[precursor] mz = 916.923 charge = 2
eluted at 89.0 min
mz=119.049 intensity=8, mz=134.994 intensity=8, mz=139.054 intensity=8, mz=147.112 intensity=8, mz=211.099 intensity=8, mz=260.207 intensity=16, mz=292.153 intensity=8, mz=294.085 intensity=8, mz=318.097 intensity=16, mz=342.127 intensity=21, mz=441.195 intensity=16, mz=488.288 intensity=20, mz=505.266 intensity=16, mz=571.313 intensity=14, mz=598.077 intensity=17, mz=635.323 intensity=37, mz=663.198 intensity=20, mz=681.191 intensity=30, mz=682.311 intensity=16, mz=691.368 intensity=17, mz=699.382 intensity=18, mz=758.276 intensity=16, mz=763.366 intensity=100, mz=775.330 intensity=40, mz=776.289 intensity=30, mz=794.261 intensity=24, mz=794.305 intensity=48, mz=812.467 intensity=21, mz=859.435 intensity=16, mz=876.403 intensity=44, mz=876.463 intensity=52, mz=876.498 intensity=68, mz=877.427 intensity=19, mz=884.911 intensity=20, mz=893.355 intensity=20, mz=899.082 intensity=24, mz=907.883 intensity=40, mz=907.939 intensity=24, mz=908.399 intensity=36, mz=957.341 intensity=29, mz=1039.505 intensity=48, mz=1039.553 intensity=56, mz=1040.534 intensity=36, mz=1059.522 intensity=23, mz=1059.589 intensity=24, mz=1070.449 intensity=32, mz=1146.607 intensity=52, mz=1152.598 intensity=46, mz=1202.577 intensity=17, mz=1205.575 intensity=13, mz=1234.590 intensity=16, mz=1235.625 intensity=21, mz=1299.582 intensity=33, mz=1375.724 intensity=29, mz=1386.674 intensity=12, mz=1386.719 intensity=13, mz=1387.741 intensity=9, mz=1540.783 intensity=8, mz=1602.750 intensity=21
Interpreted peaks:
- 147.112: y1
- 260.207: y2
- 318.097: b3
- 488.288: y4
- 571.313: y5-CH4SO
- 635.323: y5
- 663.198: b6-H2O
- 681.191: b6
- 699.382: y6-CH4SO
- 763.366: y6
- 776.289: b7-H2O
- 794.305: b7
- 812.467: y7-CH4SO
- 859.435: y7-NH3
- 876.463: y7
- 884.911: p-CH4SO++
- 893.355: b8-CH4SO
- 907.883: p-H2O++
- 908.399: p-NH3++
- 957.341: b8
- 1039.505: y8
- 1070.449: b9
- 1152.598: y9
- 1386.674: y11
- 1602.750: y13
Candidates:
  DDSESM(+15.99)LYLQM(+15.99)NNLK (0.99)
Elemental formula: C75H121N19O30S2
Theoretical neutral mass: 1831.7968 Da
Backbone bonds with an ion: 11 of 14
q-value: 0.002

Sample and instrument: Sample origin: Mus musculus. Digest: trypsin. Data acquired on TripleTOF 5600.